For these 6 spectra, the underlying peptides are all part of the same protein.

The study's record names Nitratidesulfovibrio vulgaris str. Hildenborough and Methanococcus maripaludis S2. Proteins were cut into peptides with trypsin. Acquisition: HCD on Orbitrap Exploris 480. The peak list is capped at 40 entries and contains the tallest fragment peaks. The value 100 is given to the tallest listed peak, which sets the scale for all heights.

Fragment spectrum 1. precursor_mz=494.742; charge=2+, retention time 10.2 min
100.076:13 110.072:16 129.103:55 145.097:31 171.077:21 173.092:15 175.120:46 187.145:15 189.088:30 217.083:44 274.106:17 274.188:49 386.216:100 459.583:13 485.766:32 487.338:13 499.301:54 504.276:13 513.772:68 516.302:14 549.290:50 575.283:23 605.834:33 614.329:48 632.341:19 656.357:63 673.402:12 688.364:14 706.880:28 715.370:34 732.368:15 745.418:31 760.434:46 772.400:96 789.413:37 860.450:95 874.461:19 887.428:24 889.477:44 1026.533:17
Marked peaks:
m/z 175.120: y1
m/z 386.216: y3
m/z 499.301: y4
m/z 614.329: y5
m/z 715.370: y6
m/z 772.400: y7
m/z 887.428: y8
m/z 217.083: b2
m/z 274.106: b3
m/z 189.088: a2
Possible identities: {"TDGTDIPNR": "99%"}
Likely also present: ATTLAHESGEALKR, 3+, precursor 495.27. Ions: b2 173.092, y4 487.338, y6 673.402, y7 760.434, y8 889.477, y9 1026.533

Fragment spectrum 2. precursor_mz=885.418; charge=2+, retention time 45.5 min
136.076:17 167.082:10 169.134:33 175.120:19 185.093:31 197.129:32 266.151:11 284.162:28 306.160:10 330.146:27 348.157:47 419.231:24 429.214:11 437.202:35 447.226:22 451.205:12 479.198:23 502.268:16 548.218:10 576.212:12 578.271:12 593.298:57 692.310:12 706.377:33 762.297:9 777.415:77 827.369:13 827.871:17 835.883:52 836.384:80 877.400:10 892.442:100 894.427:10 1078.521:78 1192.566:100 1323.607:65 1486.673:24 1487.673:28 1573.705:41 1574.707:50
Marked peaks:
m/z 175.120: y1
m/z 306.160: y2
m/z 437.202: y3
m/z 593.298: y5
m/z 706.377: y6
m/z 777.415: y7
m/z 892.442: y8
m/z 1078.521: y9
m/z 1192.566: y10
m/z 1323.607: y11
m/z 1486.673: y12
m/z 1573.705: y13
m/z 835.883: y14++
m/z 197.129: b2
m/z 284.162: b3
m/z 447.226: b4
m/z 578.271: b5
m/z 692.310: b6
m/z 827.369: y14-NH3++
m/z 266.151: b3-H2O
m/z 429.214: b4-H2O
m/z 169.134: a2
m/z 419.231: a4
m/z 167.082: internal-PS-H2O
m/z 185.093: internal-PS
m/z 330.146: internal-PSY-H2O
m/z 348.157: internal-PSY
m/z 479.198: internal-PSYM
m/z 136.076: imm Y
m/z 827.871: y14-NH3++ isotope
m/z 836.384: y14++ isotope
m/z 1487.673: y12 isotope
m/z 1574.707: y13 isotope
Possible identities: {"VPSYMNWDALGVMMR": "99%"}

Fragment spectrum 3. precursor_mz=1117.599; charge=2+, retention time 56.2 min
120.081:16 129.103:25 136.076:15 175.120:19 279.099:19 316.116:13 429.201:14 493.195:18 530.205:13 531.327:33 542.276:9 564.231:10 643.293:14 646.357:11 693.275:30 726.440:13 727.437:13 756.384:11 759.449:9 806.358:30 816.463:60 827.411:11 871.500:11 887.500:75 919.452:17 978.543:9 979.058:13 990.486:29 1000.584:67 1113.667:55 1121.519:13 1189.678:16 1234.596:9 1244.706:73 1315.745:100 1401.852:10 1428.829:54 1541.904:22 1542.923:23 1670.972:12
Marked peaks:
m/z 175.120: y1
m/z 531.327: y4
m/z 646.357: y5
m/z 816.463: y7
m/z 887.500: y8
m/z 1000.584: y9
m/z 1113.667: y10
m/z 1244.706: y11
m/z 1315.745: y12
m/z 1428.829: y13
m/z 1541.904: y14
m/z 1670.972: y15
m/z 871.500: y16++
m/z 978.543: y18++
m/z 279.099: b2
m/z 493.195: b4
m/z 564.231: b5
m/z 693.275: b6
m/z 806.358: b7
m/z 919.452: b8
m/z 990.486: b9
m/z 1121.519: b10
m/z 1234.596: b11
m/z 316.116: internal-DAE
m/z 429.201: internal-DAEL
m/z 136.076: imm Y
Possible identities: {"YDVDAELLAMLLAGLDKVER": "99%"}

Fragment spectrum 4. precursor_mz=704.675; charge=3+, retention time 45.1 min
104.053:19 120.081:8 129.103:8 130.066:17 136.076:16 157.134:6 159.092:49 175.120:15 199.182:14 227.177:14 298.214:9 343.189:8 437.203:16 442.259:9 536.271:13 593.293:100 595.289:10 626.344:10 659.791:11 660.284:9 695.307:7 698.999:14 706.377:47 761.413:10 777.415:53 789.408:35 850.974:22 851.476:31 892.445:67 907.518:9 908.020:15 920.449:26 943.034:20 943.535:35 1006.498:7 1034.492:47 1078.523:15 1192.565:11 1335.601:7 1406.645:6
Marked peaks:
m/z 175.120: y1
m/z 437.203: y3
m/z 536.271: y4
m/z 593.293: y5
m/z 706.377: y6
m/z 777.415: y7
m/z 892.445: y8
m/z 1078.523: y9
m/z 1192.565: y10
m/z 343.189: b2
m/z 442.259: b3
m/z 626.344: b5
m/z 789.408: b6
m/z 920.449: b7
m/z 1034.492: b8
m/z 1335.601: b10
m/z 1406.645: b11
m/z 659.791: b10-NH3++
m/z 695.307: b11-NH3++
m/z 761.413: a6
m/z 1006.498: a8
m/z 698.999: parent-NH3+++
m/z 104.053: imm M
m/z 136.076: imm Y
m/z 159.092: imm W
Possible identities: {"WRVPSYMNWDALGVMMR": "99%"}

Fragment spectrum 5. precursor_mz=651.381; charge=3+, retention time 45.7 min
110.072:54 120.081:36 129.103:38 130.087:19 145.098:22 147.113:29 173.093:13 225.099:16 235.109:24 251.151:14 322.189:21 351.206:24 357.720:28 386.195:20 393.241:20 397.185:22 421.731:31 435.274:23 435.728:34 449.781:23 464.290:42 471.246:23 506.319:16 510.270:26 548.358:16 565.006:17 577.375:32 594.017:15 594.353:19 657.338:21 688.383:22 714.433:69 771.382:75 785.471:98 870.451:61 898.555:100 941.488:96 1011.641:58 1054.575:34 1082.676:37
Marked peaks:
m/z 147.113: y1
m/z 351.206: y3
m/z 464.290: y4
m/z 577.375: y5
m/z 714.433: y6
m/z 357.720: y6++
m/z 785.471: y7
m/z 393.241: y7++
m/z 898.555: y8
m/z 449.781: y8++
m/z 1011.641: y9
m/z 506.319: y9++
m/z 1082.676: y10
m/z 565.006: y15+++
m/z 594.017: y16+++
m/z 173.093: b2
m/z 397.185: b4
m/z 510.270: b5
m/z 657.338: b6
m/z 771.382: b7
m/z 386.195: b7++
m/z 870.451: b8
m/z 435.728: b8++
m/z 941.488: b9
m/z 471.246: b9++
m/z 1054.575: b10
m/z 688.383: b13++
m/z 129.103: y1-H2O
m/z 130.087: y1-NH3
m/z 145.098: a2
m/z 225.099: internal-SH
m/z 251.151: internal-HL
m/z 322.189: internal-LAH
m/z 435.274: internal-ILAH
m/z 110.072: imm H
m/z 120.081: imm F
m/z 594.353: y16+++ isotope
Possible identities: {"TASHLFNVAILAHIIGFK": "99%"}

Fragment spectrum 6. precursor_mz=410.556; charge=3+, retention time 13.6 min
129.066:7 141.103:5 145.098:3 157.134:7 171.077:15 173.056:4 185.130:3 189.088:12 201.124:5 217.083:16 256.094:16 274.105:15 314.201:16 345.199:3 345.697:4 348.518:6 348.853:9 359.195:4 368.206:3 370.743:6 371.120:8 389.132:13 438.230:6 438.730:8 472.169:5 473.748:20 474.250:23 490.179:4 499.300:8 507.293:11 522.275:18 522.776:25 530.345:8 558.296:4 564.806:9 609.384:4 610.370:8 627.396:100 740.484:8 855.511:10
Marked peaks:
m/z 530.345: y4
m/z 627.396: y5
m/z 314.201: y5++
m/z 740.484: y6
m/z 370.743: y6++
m/z 855.511: y7
m/z 507.293: y9++
m/z 564.806: y10++
m/z 217.083: b2
m/z 274.105: b3
m/z 490.179: b5
m/z 610.370: y5-NH3
m/z 256.094: b3-H2O
m/z 472.169: b5-H2O
m/z 189.088: a2
m/z 173.056: internal-DG
m/z 368.206: internal-PNR
m/z 389.132: internal-DGTD
Possible identities: {"TDGTDIPNRLK": "99%"}

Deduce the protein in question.
Carbon monoxide-induced hydrogenase CooH, putative (DVU_2291, Q729Q8, Nitratidesulfovibrio vulgaris).

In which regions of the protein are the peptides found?
TASHLFNVAILAHIIGFK (111-128), YDVDAELLAMLLAGLDKVER (165-184), TDGTDIPNR (316-324), TDGTDIPNRLK (316-326), WRVPSYMNWDALGVMMR (327-343), VPSYMNWDALGVMMR (329-343).

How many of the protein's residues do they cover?
Coverage: 66 of 366 residues, 18%.